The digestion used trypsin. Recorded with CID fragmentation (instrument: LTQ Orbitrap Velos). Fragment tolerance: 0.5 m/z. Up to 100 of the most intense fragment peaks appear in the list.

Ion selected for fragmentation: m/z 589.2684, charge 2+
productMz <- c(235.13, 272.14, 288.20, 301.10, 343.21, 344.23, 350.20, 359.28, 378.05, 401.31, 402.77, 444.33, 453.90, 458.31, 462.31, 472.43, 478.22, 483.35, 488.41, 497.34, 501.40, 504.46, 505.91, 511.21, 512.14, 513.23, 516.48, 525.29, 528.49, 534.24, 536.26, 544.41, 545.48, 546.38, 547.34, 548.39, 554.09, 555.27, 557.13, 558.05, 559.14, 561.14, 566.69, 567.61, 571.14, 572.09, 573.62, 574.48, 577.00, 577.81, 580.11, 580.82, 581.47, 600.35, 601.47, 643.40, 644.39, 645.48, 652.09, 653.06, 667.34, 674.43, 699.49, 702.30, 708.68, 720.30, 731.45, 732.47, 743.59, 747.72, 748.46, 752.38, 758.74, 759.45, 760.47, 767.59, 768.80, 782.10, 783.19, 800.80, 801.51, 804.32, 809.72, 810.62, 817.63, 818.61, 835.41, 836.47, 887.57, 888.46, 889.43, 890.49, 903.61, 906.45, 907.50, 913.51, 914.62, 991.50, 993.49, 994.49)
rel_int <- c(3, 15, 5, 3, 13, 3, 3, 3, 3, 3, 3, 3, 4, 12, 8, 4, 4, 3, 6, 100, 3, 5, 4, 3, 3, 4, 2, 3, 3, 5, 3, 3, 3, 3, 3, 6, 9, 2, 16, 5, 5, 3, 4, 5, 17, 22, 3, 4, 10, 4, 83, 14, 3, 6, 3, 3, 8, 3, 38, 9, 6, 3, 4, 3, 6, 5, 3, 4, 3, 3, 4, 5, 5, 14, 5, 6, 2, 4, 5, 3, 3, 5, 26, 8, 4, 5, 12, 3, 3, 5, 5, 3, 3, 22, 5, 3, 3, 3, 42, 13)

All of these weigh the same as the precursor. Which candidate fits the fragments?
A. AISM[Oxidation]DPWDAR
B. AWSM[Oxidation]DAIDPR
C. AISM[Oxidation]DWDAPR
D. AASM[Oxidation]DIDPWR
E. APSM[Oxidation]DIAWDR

C: AISM[Oxidation]DWDAPR. For the b and y ions, the match counts are 11 for A, 5 for B, 13 for C, 8 for D and 5 for E.

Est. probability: 0.99
Assignments: 497.34 = y8^2; 580.11 = parent-H2O^2; 993.49 = y8; 906.45 = y7 or b8; 272.14 = y2 or b3; 759.45 = y6; 343.21 = y3; 994.49 = y8 M+1; 835.41 = b7; 458.31 = y4; 554.09 = y9^2; 644.39 = y5; 760.47 = y6 M+1; 534.24 = b5; 720.30 = b6; 645.48 = y5 M+1; 401.31 = b4-H2O; 836.47 = b7 M+1